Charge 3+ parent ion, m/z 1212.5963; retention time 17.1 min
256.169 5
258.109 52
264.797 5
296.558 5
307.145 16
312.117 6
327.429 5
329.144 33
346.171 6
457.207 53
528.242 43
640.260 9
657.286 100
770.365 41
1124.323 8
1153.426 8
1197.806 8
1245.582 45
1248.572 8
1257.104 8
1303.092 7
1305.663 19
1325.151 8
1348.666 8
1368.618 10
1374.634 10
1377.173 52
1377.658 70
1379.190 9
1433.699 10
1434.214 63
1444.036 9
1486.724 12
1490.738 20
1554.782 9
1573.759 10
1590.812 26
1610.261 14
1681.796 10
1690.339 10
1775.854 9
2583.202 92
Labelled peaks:
y2 307.145
y11 1245.582
y13 1486.724
y14 1573.759
y24++ 1348.666
y25++ 1377.173
y26++ 1433.699
y28++ 1554.782
b2 258.109
b3 329.144
b4 457.207
b5 528.242
b6 657.286
b7 770.365
b6-NH3 640.260
Rank 1: [+57.0215]-AEAQAEILGLAQQVANNFHSIQGPIQGDLEEC[+57.0215]K
Confidence: 40%
Neutral mass: 3634.767 Da

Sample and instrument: The sample: organism: Helicobacter pylori. Protein digestion was performed with trypsin.